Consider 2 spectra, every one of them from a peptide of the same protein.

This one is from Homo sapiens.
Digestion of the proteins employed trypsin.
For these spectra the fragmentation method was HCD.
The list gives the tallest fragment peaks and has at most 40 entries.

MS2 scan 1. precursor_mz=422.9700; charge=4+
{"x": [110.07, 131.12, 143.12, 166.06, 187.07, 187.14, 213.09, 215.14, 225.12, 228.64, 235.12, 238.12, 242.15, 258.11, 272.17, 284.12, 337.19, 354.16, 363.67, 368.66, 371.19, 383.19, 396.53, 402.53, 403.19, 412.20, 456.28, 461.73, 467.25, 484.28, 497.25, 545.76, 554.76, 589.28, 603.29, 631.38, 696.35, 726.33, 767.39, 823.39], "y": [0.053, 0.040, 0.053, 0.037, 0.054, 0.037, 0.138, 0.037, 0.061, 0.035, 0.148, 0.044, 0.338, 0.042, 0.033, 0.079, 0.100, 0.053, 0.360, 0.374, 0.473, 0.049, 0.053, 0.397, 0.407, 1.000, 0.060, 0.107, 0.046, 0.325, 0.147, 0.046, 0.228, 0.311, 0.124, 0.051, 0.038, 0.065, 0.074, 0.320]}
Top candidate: LQELPDAVPHGEMPR
Confidence: good
Ions assigned: 110.07 [imm. H], 187.07 [internal DA], 213.09 [internal PD], 225.12 [b2-NH3], 235.12 [internal PH], 242.15 [b2], 258.11 [internal QE], 272.17 [y2], 284.12 [internal PDA], 354.16 [b3-NH3], 363.67 [y6 2+], 371.19 [b3], 383.19 [internal PDAV], 402.53 [y11 3+], 403.19 [y7-H2O 2+], 412.20 [y7 2+], 456.28 [a4], 461.73 [y8 2+], 467.25 [b4-NH3], 484.28 [b4], 497.25 [y9 2+], 545.76 [y10-H2O 2+], 554.76 [y10 2+], 589.28 [y5], 603.29 [y11 2+], 696.35 [b6], 726.33 [y6], 767.39 [b7], 823.39 [y7]

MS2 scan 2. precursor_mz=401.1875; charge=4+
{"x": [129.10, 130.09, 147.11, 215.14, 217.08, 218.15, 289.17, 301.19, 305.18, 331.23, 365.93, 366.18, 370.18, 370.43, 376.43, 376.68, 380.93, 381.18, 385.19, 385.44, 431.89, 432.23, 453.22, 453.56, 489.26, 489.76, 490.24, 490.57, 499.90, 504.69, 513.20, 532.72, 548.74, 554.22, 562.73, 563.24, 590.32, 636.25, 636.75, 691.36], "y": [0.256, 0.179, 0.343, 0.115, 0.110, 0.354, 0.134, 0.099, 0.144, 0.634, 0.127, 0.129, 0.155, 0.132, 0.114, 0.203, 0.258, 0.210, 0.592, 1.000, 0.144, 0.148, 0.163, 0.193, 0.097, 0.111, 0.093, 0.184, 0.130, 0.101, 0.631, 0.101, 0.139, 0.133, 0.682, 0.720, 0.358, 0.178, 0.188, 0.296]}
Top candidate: DEHNEERDVM[+15.9949]LAK
Confidence: firm
Ions assigned: 129.10 [y1-H2O], 130.09 [y1-NH3], 147.11 [y1], 217.08 [a2], 218.15 [y2], 289.17 [y5 2+], 331.23 [y3], 385.19 [prec-CH4SO 4+], 385.44 [prec-CH4SO 4+ iso1], 453.22 [y11 3+], 453.56 [y11 3+ iso1], 489.26 [y8 2+], 489.76 [y8 2+ iso1], 504.69 [b8-NH3 2+], 513.20 [b8 2+], 562.73 [b9 2+], 563.24 [b9 2+ iso1], 636.25 [b10 2+], 636.75 [b10 2+ iso1]

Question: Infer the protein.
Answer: DNA replication licensing factor MCM5 (MCM5, P33992).

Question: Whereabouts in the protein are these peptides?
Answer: LQELPDAVPHGEMPR (229-243), DEHNEERDVMLAK (522-534).

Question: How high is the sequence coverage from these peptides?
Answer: Together they cover 28 out of 734 residues (4%).